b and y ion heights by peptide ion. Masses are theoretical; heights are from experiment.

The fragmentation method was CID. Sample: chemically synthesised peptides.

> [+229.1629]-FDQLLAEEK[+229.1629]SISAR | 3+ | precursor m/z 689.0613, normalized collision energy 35
246.156|1.0 (y2)
333.188|7.0 (y3)
377.239|13.0 (b1)
445.785|8.0 (y6++)
446.272|24.0 (y4)
492.266|51.0 (b2)
510.306|40.0 (y7++)
533.304|9.0 (y5)
574.827|11.0 (y8++)
610.346|14.0 (y9++)
620.324|15.0 (b3)
666.888|43.0 (y10++)
723.430|12.0 (y11++)
733.408|31.0 (b4)
766.940|24.0 (b9++)
787.459|100.0 (y12++)
810.456|20.0 (b10++)
844.973|38.0 (y13++)
846.492|26.0 (b5)
866.998|16.0 (b11++)
890.562|9.0 (y6)
910.514|13.0 (b12++)
917.529|9.0 (b6)
946.032|47.0 (b13++)
1019.605|2.0 (y7)
1046.572|19.0 (b7)
1148.647|3.0 (y8)
1175.615|12.0 (b8)
1219.684|12.0 (y9)
1332.768|5.0 (y10)
1532.872|3.0 (b9)

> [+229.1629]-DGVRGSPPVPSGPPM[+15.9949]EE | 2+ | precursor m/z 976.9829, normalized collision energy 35
345.197|9.1 (b1)
618.244|13.6 (y5)
657.388|4.5 (b4)
675.265|9.1 (y6)
801.442|31.8 (b6)
838.935|4.5 (b15++)
859.350|50.0 (y8)
903.456|27.3 (b16++)
1094.616|100.0 (b9)
1152.524|27.3 (y11)
1278.700|9.1 (b11)
1335.722|18.2 (b12)
1608.769|9.1 (y16)

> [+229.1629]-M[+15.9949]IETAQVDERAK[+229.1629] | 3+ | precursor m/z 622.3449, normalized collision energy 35
302.211|14.3 (y3++)
366.732|100.0 (y4++)
447.313|7.1 (y2)
744.915|7.1 (y11++)
1133.571|21.4 (b8)